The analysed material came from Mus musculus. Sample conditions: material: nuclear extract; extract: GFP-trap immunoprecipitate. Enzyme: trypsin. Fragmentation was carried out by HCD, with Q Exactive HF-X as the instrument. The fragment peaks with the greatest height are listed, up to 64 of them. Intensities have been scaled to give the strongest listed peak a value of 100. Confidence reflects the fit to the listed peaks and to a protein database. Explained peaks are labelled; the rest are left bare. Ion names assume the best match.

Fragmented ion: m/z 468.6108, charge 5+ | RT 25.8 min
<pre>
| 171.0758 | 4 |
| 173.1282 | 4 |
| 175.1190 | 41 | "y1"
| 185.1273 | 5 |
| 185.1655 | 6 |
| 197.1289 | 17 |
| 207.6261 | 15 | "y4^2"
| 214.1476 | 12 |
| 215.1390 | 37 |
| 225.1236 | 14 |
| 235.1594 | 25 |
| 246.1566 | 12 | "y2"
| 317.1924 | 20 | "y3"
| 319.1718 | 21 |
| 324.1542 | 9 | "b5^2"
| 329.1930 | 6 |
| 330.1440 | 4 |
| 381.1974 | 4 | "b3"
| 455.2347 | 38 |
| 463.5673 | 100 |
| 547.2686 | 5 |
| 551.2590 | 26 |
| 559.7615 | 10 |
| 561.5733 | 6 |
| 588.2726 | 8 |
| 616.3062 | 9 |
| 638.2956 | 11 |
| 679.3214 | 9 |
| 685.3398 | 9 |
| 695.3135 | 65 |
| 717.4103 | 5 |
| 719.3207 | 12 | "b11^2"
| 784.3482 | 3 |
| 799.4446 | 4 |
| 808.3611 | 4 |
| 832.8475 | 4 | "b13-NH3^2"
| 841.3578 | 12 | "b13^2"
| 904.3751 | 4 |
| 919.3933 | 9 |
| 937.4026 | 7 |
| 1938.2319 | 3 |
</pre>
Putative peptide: SRHHEMPREYNEDEDPAAR
Confidence: 0.90
Lower-ranked matches: none in contention
Modifications: none | Calculated monoisotopic mass: 2338.0145 Da | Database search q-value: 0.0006 | Protein match: Protein Red (Ik, Q9Z1M8) | Neutral mass: 2338.018 Da | Order taken from the database: S1-H3, H4-E5, M6-N11, E12-D13, E14-D15